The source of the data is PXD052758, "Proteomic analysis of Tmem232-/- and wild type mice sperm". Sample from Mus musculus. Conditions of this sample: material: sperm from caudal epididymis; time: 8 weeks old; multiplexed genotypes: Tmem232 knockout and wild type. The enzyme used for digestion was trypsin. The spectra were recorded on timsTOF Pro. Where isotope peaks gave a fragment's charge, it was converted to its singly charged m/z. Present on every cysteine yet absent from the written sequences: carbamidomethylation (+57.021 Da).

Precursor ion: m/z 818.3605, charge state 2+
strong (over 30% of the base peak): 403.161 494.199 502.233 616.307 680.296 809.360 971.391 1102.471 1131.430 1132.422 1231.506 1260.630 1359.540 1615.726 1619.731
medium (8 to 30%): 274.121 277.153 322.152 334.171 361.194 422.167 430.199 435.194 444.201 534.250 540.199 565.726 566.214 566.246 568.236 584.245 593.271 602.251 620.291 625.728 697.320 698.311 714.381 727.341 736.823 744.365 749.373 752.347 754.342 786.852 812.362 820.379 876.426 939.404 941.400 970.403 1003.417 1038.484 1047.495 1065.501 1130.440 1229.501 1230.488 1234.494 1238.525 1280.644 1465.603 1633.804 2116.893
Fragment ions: 322.152 [y2 +M(+15.99)R], 494.199 [y4 +GN(+0.98)], 593.271 [y5 +V], 680.296 [y6 +S], 939.404 [y8 +MQ], 1102.471 [y9 +Y], 1231.506 [y10 +E], 1359.540 [y12 +GA], 736.823 [y13(2+) +L], 277.153 [b2 +YL], 334.171 [b3 +G], 534.250 [b5 +AE], 697.320 [b6 +Y], 430.199 [y4-CH4SO], 809.360 [prec-H2O(2+)]
Plausible peptides:
* YLGAEYMQSVGN(+0.98)M(+15.99)R - 98%
Theoretical neutral mass: 1634.7069 Da | Mass error: -0.3 ppm | Intensity explained: 27% | Backbone bonds with an ion: 10 of 13 | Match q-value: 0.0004 | From protein: Serotransferrin (Tf, Q921I1) | Residues: 668-681 | Precursor neutral mass: 1634.706 Da | Stretches of unproven order: M7-Q8, G11-N12, M13-R14